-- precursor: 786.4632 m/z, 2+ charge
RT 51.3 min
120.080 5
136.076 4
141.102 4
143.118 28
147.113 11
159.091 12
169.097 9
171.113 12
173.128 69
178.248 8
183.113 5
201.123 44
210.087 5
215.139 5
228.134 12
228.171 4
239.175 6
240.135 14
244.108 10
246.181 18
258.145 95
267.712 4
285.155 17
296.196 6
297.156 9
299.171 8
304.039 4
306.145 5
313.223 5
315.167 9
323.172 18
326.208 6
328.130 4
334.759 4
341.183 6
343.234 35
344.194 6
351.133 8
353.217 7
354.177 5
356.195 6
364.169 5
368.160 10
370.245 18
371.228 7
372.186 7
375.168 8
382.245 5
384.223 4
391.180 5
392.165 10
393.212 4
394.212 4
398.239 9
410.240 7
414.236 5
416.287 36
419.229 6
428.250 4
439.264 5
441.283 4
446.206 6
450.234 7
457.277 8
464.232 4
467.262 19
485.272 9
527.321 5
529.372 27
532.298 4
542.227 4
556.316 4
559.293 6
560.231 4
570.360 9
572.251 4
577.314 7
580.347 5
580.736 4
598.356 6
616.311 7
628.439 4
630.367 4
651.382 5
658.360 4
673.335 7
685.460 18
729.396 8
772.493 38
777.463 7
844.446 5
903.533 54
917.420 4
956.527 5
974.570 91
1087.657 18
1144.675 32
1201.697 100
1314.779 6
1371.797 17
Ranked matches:
1. SIGIGGIAMSGVIGIVK: 99%
Modifications: none
Calculated monoisotopic mass: 1570.9116 Da
Order taken from the database: S1-I2, G14-I15
Assignments:
ion	m/z
y1 +K	147.113
y2 +V	246.181
y4 +GI	416.287
y5 +I	529.372
y6 +V	628.439
y7 +G	685.460
y8 +S	772.493
y9 +M	903.533
y10 +A	974.570
y11 +I	1087.657
y12 +G	1144.675
y13 +G	1201.697
y14 +I	1314.779
y15 +G	1371.797
b2 +SI	201.123
b3 +G	258.145
b4 +I	371.228
b5 +G	428.250
b6 +G	485.272
b7 +I	598.356
y2-H2O	228.171
b2-H2O	183.113
b3-H2O	240.135
b4-H2O	353.217
b5-H2O	410.240
b6-H2O	467.262
b7-H2O	580.347
b8-H2O	651.382
a2	173.128
a4	343.234
a6	457.277
a7	570.360
precursor-H2O++	777.463
internal-IG-CO	143.118
internal-IG	171.113
internal-GIG	228.134
internal-GIGG	285.155
internal-GGIA	299.171
internal-MSGV	375.168

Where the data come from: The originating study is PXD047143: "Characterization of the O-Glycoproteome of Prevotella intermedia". The sample derives from Prevotella intermedia ATCC 25611 = DSM 20706. Sample details: strain: ATCC 25611. The digestion used trypsin. Instrument | Orbitrap Fusion Lumos.